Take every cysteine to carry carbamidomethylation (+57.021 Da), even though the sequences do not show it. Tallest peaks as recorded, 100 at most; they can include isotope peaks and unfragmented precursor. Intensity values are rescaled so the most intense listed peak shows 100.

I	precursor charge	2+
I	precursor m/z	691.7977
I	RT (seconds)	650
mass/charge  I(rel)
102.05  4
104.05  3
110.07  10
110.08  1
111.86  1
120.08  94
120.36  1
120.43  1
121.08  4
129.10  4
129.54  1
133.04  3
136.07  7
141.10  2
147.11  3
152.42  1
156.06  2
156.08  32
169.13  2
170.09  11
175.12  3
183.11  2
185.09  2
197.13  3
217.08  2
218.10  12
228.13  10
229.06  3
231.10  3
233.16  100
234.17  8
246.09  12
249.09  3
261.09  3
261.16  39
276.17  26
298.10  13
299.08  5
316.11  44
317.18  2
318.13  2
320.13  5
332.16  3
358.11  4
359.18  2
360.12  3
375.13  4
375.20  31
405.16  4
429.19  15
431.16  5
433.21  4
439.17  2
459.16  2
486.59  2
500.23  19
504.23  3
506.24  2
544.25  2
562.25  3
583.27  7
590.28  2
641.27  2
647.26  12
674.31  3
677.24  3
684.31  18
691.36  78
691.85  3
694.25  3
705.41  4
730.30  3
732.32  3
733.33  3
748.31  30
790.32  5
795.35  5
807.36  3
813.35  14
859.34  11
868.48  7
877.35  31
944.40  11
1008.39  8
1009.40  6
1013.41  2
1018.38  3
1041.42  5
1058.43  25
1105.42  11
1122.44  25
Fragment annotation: 156.08 y1, 316.11 y2, 429.19 y3, 500.23 y4, 647.26 y5, 748.31 y6, 877.35 y7, 1008.39 y8, 1122.44 y9, 261.16 b2, 375.20 b3, 506.24 b4, 298.10 y2-H2O, 583.27 y5-CH4SO, 684.31 y6-CH4SO, 730.30 y6-H2O, 813.35 y7-CH4SO, 859.34 y7-H2O, 944.40 y8-CH4SO, 1058.43 y9-CH4SO, 233.16 a2, 218.10 internal NM-CO, 228.13 internal LN, 231.10 internal ET, 246.09 internal NM, 249.09 internal TM(ox), 261.09 internal ME, 320.13 internal TM(ox)A, 332.16 internal M(ox)AL, 375.13 internal NME, 433.21 internal TM(ox)AL, 102.05 immonium E, 104.05 immonium M, 110.07 immonium H, 120.08 immonium F, 133.04 immonium C(cam), 121.08 immonium F+i, 234.17 a2+i
Hits:
* FLNMETM(ox)ALCH | 0.99
Elemental formula: C58H91N15O18S3
Calculated monoisotopic mass: 1381.5829 Da
Matched intensity: 71%
Cleavages seen: 9 of 10
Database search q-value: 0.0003
Measured neutral mass: 1381.581 Da
Stretches of unproven order: F1-L2

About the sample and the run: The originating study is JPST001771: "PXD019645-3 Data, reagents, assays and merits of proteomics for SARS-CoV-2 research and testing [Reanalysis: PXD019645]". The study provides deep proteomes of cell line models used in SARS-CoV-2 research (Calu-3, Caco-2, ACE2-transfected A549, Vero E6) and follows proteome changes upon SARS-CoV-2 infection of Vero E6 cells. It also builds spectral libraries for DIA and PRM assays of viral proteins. Recorded for this sample: material: cells. Protease for the digest: trypsin. MS instrument: Orbitrap Fusion Lumos.